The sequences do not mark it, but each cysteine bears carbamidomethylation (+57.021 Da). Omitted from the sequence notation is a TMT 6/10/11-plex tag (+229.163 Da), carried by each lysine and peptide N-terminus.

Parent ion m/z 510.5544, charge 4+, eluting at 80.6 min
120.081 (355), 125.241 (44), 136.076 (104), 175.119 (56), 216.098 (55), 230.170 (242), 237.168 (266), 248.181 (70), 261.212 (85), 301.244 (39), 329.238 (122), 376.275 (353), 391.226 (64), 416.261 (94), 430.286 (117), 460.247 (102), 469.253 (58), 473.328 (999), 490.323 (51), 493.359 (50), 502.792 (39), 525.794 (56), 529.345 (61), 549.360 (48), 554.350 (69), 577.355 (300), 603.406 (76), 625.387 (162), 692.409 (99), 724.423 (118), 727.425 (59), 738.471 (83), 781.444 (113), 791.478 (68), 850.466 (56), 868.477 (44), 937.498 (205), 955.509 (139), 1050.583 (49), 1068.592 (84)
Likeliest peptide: VTFFGSSLVASGALPK
ID confidence: confident, 99%
Precursor error: +0.8 ppm
Bond coverage: 10 of 15
Species: Gadus morhua
Observed mass: 2038.188 Da
Matched peaks:
y1 376.275
y2 473.328
y2^2+ 237.168
b1 329.238
b2 430.286
b3 577.355
b4 724.423
b5 781.444
b6 868.477
b7 955.509
b8 1068.592
b6-H2O 850.466
b7-H2O 937.498
b8-H2O 1050.583
a1 301.244
a3 549.360
int(ASG) 216.098
immonium F 120.081
tag ion 230.170

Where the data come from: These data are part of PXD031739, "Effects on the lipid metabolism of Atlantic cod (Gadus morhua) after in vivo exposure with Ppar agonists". The specimen is from Gadus morhua. Sample details: material: liver. Proteins were digested with trypsin. The measurements used Q Exactive as the mass spectrometer and HCD for fragmentation.